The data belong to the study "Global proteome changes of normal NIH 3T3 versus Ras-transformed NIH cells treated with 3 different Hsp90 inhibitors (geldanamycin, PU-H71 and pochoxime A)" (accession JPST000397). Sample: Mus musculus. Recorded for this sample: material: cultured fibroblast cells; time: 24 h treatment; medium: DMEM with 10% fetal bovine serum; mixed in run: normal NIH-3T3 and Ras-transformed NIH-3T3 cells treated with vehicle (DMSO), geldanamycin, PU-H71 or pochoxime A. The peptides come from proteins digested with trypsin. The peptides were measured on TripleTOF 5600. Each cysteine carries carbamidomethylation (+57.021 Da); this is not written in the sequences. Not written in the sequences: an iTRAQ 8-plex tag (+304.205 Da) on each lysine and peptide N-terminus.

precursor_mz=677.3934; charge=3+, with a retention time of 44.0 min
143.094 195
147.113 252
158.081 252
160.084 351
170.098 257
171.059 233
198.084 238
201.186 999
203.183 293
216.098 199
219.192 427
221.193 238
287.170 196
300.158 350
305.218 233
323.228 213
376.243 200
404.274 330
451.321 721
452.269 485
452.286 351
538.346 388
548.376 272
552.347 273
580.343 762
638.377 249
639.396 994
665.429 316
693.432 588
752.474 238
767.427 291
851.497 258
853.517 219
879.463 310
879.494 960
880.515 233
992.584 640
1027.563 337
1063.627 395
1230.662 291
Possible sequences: {"FQIGELANTLTSK": "confident"}
Chemical formula: C77[13C]14H152N22[15N]2O27
Precursor error: -4.2 ppm
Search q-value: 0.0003
Measured neutral mass: 2029.158 Da
Residues the ladder does not order: G4-E5
Peaks accounted for:
ion	m/z
int(NT)	216.098
int(IGE)	300.158
y1	451.321
b1	452.286
y2	538.346
a2	552.347
b2	580.343
y3	639.396
a3	665.429
b3	693.432
y4	752.474
a5	851.497
y5	853.517
b5	879.494
b6	992.584
b7	1063.627